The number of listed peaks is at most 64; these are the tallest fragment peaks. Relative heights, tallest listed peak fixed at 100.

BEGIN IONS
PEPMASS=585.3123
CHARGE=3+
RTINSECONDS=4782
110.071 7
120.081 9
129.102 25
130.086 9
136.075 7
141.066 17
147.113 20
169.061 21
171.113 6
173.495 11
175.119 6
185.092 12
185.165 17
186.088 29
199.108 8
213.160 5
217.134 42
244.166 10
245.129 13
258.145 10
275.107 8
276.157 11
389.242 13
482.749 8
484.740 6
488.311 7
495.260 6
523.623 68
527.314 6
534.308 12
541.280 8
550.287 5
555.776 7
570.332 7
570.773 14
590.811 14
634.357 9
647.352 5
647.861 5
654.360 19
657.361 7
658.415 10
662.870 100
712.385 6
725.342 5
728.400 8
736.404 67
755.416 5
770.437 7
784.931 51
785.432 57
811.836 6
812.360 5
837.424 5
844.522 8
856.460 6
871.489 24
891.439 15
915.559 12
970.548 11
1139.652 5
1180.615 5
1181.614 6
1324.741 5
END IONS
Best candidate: ANPFGGASHAK[+58.0055]GIVLEK
Estimated confidence: 0.75
Alternative assignments: none in contention
Observed mass: 1752.915 Da
Annotated peaks: y1+ +K = 147.113 | y2+ +E = 276.157 | y3+ +L = 389.242 | y4+ +V = 488.311 | y6+ +GI = 658.415 | y7+ +K[+58.0055] = 844.522 | y8+ +A = 915.559 | y10+ +SH = 1139.652 | y10++ = 570.332 | y12++ +GA = 634.357 | y13+ +G = 1324.741 | y13++ = 662.870 | y14++ +F = 736.404 | y15++ +P = 784.931 | y15+++ = 523.623 | b2+ +AN = 186.088 | y1-H2O+ = 129.102 | y1-NH3+ = 130.086 | y2-H2O+ = 258.145 | y13-NH3++ = 654.360 | b2-NH3+ = 169.061 | int GI = 171.113 | int IV-CO = 185.165 | int IV = 213.160 | int PF-CO = 217.134 | int PF = 245.129 | imm. H = 110.071 | imm. F = 120.081 | y15++ iso1 = 785.432

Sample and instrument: Source organism: Homo sapiens. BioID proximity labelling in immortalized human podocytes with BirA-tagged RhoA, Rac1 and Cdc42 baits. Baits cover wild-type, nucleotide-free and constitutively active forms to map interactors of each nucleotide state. The proteins underwent trypsin digestion. Acquisition was done on Orbitrap Fusion.